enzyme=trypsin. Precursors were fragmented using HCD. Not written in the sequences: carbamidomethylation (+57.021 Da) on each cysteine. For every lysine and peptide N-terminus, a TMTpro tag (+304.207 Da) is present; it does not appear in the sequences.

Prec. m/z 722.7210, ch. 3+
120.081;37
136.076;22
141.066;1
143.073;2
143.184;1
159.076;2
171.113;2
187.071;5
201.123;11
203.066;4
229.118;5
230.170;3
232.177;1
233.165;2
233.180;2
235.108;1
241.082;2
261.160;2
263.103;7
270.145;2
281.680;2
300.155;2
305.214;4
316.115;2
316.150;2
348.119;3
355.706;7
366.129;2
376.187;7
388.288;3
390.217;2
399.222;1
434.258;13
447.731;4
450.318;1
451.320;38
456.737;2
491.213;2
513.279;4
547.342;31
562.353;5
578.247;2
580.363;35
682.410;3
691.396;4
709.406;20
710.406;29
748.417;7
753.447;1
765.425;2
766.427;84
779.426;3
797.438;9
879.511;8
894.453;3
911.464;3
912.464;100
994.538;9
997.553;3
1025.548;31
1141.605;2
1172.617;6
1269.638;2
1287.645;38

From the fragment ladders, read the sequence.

For precursor m/z 722.7210 and charge 3+: neutral mass 2165.141 Da.

Stepping through the y ions from the C-terminus, beginning from water plus a proton (19.018):
y1 451.320: +432.302 = K(+304.21)
y2 580.363: +129.043 = E
y3 709.406: +129.043 = E
y4 766.427: +57.021 = G
y5 879.511: +113.084 = L/I
y6 994.538: +115.027 = D
y7 1141.605: +147.067 = F
The last y ion falls 1024.54 short of MH+, which corresponds to residues not identified by this step

From a start of one proton (1.007), the b ions read from the N-terminal end:
b1 434.258: +433.251 = E with the terminal +304.21
b2 547.342: +113.084 = L/I
b3 710.406: +163.064 = Y
b4 797.438: +87.032 = S
b5 912.464: +115.026 = D
b6 1025.548: +113.084 = L/I
b7 1172.617: +147.069 = F
b8 1287.645: +115.028 = D

ELYSDLFDIGEEK, calculated mass 2165.139 Da, is the peptide that was matched. These steps cannot tell L from I.

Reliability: near certain
Annotated peaks: 120.08 immonium F, 136.08 immonium Y, 159.08 internal GE-CO, 171.11 internal IG, 187.07 internal GE, 201.12 internal DL-CO, 203.07 internal SD, 229.12 internal DL, 233.17 internal LF-CO, 235.11 internal FD-CO, 261.16 internal LF, 263.10 internal FD, 281.68 y2-H2O^2+, 300.16 internal IGE, 305.21 whole tag, 316.12 internal GEE, 316.15 internal SDL, 348.12 internal YSD-H2O, 366.13 internal YSD, 376.19 internal DLF, 434.26 b1, 451.32 y1, 491.21 internal DLFD, 547.34 b2, 562.35 y2-H2O, 580.36 y2, 682.41 a3, 691.40 y3-H2O, 709.41 y3, 710.41 b3, 748.42 y4-H2O, 766.43 y4, 779.43 b4-H2O, 797.44 b4, 879.51 y5, 894.45 b5-H2O, 912.46 b5, 994.54 y6, 997.55 a6, 1025.55 b6, 1141.61 y7, 1172.62 b7, 1269.64 b8-H2O, 1287.65 b8